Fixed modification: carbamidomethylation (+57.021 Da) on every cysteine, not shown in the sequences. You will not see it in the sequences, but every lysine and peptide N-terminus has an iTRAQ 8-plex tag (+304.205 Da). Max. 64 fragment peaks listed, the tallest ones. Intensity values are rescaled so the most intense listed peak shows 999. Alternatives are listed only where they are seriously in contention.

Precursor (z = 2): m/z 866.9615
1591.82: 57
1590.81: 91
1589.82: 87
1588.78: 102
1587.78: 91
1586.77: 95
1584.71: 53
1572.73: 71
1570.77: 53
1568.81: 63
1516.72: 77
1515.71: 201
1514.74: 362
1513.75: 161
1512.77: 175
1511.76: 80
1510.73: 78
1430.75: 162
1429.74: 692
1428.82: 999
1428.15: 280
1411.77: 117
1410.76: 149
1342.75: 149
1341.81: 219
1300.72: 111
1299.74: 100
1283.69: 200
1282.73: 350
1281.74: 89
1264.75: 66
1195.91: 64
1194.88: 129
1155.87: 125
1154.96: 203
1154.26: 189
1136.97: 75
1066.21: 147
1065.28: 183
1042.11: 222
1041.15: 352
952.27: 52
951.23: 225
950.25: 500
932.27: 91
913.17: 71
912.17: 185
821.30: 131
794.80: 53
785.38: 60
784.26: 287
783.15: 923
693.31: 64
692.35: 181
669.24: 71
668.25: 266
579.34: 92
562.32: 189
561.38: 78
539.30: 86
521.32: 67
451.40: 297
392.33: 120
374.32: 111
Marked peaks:
m/z 451.40: y1 +K
m/z 579.34: y2 +Q
m/z 692.35: y3 +I
m/z 821.30: y4 +E
m/z 950.25: y5 +E
m/z 1065.28: y6 +D
m/z 392.33: b1 +S
m/z 539.30: b2 +F
m/z 668.25: b3 +E
m/z 783.15: b4 +D
m/z 912.17: b5 +E
m/z 1041.15: b6 +E
m/z 1154.26: b7 +I
m/z 1282.73: b8 +Q
m/z 561.38: y2-18
m/z 521.32: b2-18
m/z 669.24: b3 13C
m/z 693.31: y3 13C
m/z 784.26: b4 13C
m/z 913.17: b5 13C
m/z 951.23: y5 13C
m/z 1042.11: b6 13C
m/z 1066.21: y6 13C
m/z 1283.69: b8 13C
Putative peptide: SFEDEEIQK 99%
Mods: only the fixed ones | Chemical formula: C62[13C]14H121N17[15N]2O26 | Calculated monoisotopic mass: 1731.9141 Da | Precursor mass error: -3.2 ppm | Explained intensity: 46% | Bond coverage: 8 of 8 | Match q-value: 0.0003 | Protein match: A-kinase anchor protein 8 (Akap8, Q63014) | Residues the ladder does not order: none

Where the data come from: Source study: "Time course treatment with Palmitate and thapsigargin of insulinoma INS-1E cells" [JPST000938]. The sample derives from Rattus rattus. Experimental condition: material: INS-1E insulinoma cells; strain: INS-1E. Protease used: trypsin. MS/MS on LTQ Orbitrap Velos, fragmentation by CID. Fragment m/z values are accurate only to about 0.5.